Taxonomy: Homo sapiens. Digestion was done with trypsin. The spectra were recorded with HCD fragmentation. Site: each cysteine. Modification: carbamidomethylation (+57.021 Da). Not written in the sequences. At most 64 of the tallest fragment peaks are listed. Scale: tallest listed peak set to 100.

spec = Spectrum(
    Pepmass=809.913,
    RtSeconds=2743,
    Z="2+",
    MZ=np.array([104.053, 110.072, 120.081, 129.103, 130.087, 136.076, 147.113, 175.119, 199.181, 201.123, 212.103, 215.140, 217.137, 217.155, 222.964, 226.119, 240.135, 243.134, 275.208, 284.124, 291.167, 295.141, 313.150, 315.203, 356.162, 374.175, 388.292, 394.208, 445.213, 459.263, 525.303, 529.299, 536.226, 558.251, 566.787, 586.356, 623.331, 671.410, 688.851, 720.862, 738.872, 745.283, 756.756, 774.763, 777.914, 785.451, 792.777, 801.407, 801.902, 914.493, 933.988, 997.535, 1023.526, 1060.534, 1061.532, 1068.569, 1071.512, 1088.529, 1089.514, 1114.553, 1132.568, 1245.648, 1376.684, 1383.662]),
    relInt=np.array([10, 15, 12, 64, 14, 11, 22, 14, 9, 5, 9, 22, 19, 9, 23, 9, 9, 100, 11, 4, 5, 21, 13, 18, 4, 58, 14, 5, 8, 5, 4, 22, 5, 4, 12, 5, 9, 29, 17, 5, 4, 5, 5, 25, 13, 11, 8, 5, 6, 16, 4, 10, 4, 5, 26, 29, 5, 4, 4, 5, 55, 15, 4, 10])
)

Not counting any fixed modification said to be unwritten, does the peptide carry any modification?
Yes. Modification(s): oxidation on M6.

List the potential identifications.
LEMIAM[Oxidation]ENPADLKK
P(correct): 0.99

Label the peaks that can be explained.
147.113 is y1 | 275.208 is y2 | 388.292 is y3 | 671.410 is y6 | 785.451 is y7 | 914.493 is y8 | 1061.532 is y9 | 1132.568 is y10 | 566.787 is y10²⁺ | 1245.648 is y11 | 623.331 is y11²⁺ | 1376.684 is y12 | 688.851 is y12²⁺ | 243.134 is b2 | 374.175 is b3 | 129.103 is y1-H2O | 130.087 is y1-NH3 | 997.535 is y9-CH4SO | 1068.569 is y10-CH4SO | 1114.553 is y10-H2O | 356.162 is b3-H2O | 215.140 is a2 | 777.914 is p-CH4SO²⁺ | 801.407 is p-NH3²⁺ | 212.103 is int(NP) | 284.124 is int(PAD) | 445.213 is int(EMIA) | 525.303 is int(PADLK) | 104.053 is Imm-M | 801.902 is p-NH3²⁺ isotope